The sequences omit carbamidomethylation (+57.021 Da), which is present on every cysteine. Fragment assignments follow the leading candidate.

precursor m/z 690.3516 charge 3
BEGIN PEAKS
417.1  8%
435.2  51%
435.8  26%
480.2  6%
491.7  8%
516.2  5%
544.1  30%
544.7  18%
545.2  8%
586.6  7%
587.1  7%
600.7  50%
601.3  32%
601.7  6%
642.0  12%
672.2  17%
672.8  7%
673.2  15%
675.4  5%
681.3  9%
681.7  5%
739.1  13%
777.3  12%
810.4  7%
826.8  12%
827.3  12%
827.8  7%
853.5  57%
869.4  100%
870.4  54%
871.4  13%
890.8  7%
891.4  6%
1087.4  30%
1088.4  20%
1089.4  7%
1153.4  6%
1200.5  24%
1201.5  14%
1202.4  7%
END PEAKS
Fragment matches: 417.1 y(3), 516.2 y(4), 869.4 y(7), 435.2 y(7)++, 491.7 y(8)++, 1087.4 b(9), 544.1 b(9)++, 1200.5 b(10), 600.7 b(10)++, 777.3 b(13)++, 827.3 b(14)++, 890.8 b(15)++, 870.4 y(7) M+1, 1088.4 b(9) M+1, 1201.5 b(10) M+1
ID: HSVTQYLEEIPQQVQNR - 90%
Formula: C89H141N27O30; Monoisotopic mass: 2068.0338 Da; Error: -0.4 ppm; Cleavages seen: 5 of 16; Species: Saccharomyces cerevisiae; Stretches of unproven order: H1-E9, P11-Q13, N16-R17

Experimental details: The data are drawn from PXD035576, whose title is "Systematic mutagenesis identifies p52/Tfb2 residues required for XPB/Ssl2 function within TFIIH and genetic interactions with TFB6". The biological source of the sample is Saccharomyces cerevisiae. Sample conditions: material: Rad3-protein A immunoprecipitate (TFIIH) from whole-cell extract; medium: CSM minus leucine; extract: IgG pull-down, TEV elution, trypsin digest. The digest was prepared with trypsin. Which instrument? Orbitrap Eclipse. The fragment scans are low resolution (about ±0.5 m/z).